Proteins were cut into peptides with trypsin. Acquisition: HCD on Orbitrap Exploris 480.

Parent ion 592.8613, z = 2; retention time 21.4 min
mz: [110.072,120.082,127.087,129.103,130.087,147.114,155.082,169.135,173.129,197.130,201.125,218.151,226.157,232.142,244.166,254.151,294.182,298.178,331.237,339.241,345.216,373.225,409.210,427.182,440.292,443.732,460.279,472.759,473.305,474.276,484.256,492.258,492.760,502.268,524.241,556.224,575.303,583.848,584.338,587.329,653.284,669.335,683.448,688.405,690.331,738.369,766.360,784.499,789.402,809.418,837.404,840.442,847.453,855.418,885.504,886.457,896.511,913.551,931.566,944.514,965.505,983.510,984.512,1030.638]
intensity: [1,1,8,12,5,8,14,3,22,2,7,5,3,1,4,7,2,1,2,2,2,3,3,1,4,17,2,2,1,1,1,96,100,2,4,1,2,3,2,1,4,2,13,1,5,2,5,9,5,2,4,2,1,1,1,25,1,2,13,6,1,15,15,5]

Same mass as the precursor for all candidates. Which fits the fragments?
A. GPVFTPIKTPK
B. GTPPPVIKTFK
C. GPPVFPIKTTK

A - GPVFTPIKTPK. Tally of matched b and y ions: 11 for A, 2 for B and 3 for C.

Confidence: secure
Ions assigned: 147.114 y1; 244.166 y2; 345.216 y3; 473.305 y4; 683.448 y6; 784.499 y7; 931.566 y8; 1030.638 y9; 155.082 b2; 254.151 b3; 502.268 b5; 129.103 y1-H2O; 130.087 y1-NH3; 913.551 y8-H2O; 484.256 b5-H2O; 127.087 a2; 226.157 a3; 474.276 a5; 583.848 precursor-H2O^2; 584.338 precursor-NH3^2; 339.241 int(PIK); 440.292 int(TPIK); 120.082 immonium F